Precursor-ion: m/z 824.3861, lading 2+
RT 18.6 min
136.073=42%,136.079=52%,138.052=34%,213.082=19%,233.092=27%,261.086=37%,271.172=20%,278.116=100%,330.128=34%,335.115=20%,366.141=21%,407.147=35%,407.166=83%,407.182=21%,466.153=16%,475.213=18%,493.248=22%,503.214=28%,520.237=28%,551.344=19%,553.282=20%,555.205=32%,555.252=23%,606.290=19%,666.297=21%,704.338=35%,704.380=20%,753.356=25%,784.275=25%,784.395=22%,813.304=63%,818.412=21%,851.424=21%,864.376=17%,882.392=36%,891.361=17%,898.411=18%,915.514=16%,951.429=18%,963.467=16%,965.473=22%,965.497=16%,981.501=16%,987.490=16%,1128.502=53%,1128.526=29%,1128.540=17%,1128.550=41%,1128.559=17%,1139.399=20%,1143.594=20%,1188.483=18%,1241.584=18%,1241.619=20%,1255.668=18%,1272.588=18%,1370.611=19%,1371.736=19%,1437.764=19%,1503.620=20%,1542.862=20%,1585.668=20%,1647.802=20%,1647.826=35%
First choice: YNEIYNFKAEEVE (confidence 99%)
Modifications: none
Elemental formula: C75H106N16O26
Explained intensity: 28%
Cleavages seen: 7 of 12
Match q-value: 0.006
Protein: Transmembrane protein 87A (TMEM87A, Q8NBN3)
Organism: Homo sapiens
Observed mass: 1646.758 Da
Order not shown by the fragments: Y1-N2, K8-E10, E11-E13
Interpreted peaks:
| m/z | ion |
|---|---|
| 136.07 | Y immonium |
| 261.09 | b2-NH3 |
| 278.12 | b2 |
| 407.17 | b3 |
| 503.21 | b4-NH3 |
| 520.24 | b4 |
| 553.28 | int. YNFK |
| 704.34 | y6 |
| 851.42 | y7 |
| 965.47 | y8 |
| 1128.53 | y9 |
| 1241.62 | y10 |
| 1272.59 | b10 |

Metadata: Source species: Homo sapiens. Sample details: run type: fraction series; strain: IHW09004; material: HLA-homozygous B lymphoblastoid cells; medium: RPMI with 15% fetal bovine serum and sodium pyruvate; extract: HLA-DQ-bound peptides (SPVL3 antibody affinity eluate); fraction: RP-HPLC fraction 21. Digestion: none; peptides measured without protease treatment. Mass spectrometer: TripleTOF 5600.